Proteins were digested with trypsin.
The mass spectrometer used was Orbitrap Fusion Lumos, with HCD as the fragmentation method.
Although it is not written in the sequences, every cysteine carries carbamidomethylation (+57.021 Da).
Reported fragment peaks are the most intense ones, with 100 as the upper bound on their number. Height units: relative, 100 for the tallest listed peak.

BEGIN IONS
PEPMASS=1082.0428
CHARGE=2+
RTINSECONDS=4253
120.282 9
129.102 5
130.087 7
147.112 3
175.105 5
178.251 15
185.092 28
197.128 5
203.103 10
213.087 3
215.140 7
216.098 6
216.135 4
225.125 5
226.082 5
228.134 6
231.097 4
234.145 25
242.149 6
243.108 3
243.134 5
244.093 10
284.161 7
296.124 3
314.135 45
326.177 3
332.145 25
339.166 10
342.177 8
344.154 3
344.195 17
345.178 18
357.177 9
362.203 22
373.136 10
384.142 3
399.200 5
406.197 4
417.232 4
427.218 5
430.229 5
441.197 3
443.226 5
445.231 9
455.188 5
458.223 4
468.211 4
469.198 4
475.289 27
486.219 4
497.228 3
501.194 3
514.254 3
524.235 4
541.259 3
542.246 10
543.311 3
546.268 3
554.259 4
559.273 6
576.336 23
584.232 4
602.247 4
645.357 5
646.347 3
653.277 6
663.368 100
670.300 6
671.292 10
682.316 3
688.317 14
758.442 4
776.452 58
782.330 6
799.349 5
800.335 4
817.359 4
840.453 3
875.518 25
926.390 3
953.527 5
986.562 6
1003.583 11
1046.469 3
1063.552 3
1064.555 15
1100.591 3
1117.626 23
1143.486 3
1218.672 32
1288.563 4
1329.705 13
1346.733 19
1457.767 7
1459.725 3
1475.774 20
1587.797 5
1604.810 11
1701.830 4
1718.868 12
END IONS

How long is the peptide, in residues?
19 residues long.

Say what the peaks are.
mz,ion
147.112,y1 +K
234.145,y2 +S
362.203,y3 +Q
475.289,y4 +L
576.336,y5 +T
663.368,y6 +S
776.452,y7 +I
875.518,y8 +V
1003.583,y9 +Q
1117.626,y10 +N
1218.672,y11 +T
1346.733,y12 +Q
1475.774,y13 +E
1604.810,y14 +E
1718.868,y15 +N
203.103,b2 +TT
332.145,b3 +E
445.231,b4 +L
559.273,b5 +N
688.317,b6 +E
817.359,b7 +E
1046.469,b9 +QT
1288.563,b11 +NQ
129.102,y1-H2O
130.087,y1-NH3
216.135,y2-H2O
344.195,y3-H2O
345.178,y3-NH3
645.357,y6-H2O
646.347,y6-NH3
758.442,y7-H2O
986.562,y9-NH3
1100.591,y10-NH3
1329.705,y12-NH3
1457.767,y13-H2O
1587.797,y14-NH3
1701.830,y15-NH3
185.092,b2-H2O
314.135,b3-H2O
427.218,b4-H2O
541.259,b5-H2O
542.246,b5-NH3
670.300,b6-H2O
671.292,b6-NH3
799.349,b7-H2O
800.335,b7-NH3
1143.486,b10-NH3
175.105,a2
417.232,a4
197.128,internal TL-H2O
213.087,internal TE-H2O
215.140,internal TL
216.098,internal TN
225.125,internal EL-H2O
226.082,internal NE-H2O
228.134,internal LN
231.097,internal TE
242.149,internal LQ
243.108,internal NQ
243.134,internal EL
244.093,internal NE
339.166,internal ELN-H2O
342.177,internal NQV
357.177,internal ELN
373.136,internal NEE
430.229,internal STLQ
443.226,internal TNQV
458.223,internal TELN
486.219,internal ELNE
501.194,internal NEEQ

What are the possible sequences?
TTELNEEQTNQVISTLQSK
Conf.: 99%

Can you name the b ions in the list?
b2, b3, b4, b5, b6, b7, b9 and b11.

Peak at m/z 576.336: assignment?
For m/z 576.336, the assignment is y5: the last 5 residues (TLQSK), charge 1+.